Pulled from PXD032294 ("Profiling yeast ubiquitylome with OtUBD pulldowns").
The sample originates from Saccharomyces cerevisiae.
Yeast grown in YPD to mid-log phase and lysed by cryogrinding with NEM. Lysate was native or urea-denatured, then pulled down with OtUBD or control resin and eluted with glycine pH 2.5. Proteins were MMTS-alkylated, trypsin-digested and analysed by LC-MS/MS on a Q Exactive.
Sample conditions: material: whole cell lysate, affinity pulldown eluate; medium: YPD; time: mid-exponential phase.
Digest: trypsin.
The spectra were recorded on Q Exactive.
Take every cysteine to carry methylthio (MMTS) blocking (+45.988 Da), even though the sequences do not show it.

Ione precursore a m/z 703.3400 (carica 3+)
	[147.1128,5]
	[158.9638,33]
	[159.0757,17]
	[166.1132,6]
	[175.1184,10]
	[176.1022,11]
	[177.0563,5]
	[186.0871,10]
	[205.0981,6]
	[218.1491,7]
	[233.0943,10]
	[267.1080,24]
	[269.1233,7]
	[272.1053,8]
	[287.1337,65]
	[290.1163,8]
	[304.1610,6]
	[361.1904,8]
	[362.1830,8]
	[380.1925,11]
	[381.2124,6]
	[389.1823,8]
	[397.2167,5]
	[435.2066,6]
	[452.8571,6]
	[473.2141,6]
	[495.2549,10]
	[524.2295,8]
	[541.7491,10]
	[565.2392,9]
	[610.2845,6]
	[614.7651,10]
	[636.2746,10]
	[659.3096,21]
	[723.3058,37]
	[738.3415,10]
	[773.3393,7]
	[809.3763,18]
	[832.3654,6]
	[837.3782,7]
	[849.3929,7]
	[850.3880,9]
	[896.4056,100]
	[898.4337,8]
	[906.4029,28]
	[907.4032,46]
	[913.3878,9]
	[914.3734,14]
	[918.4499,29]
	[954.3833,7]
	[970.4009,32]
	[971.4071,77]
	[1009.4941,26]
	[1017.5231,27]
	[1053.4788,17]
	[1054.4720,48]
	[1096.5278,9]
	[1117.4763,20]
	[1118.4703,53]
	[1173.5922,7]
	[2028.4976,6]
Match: HELKEFNNSISAQDNYAK, 99%
PTMs: none; Calculated monoisotopic mass: 2106.9970 Da; Cleavages seen: 13 of 17; Source protein: Golgi to ER traffic protein 1 (GET1, P53192); Position in protein: 50-67; Protein's organism: Saccharomyces cerevisiae
Annotated peaks:
y8 896.4056
internal-SAQ 287.1337
y9 1009.4941
b2 267.1080
y7 809.3763
b3 380.1925
y6 738.3415
b9-NH3(2+) 541.7491
y4 495.2549
y10 1096.5278
b3-H2O 362.1830
b7 898.4337
y2 218.1491
internal-SAQ-H2O 269.1233
y5 610.2845
y3 381.2124
y1 147.1128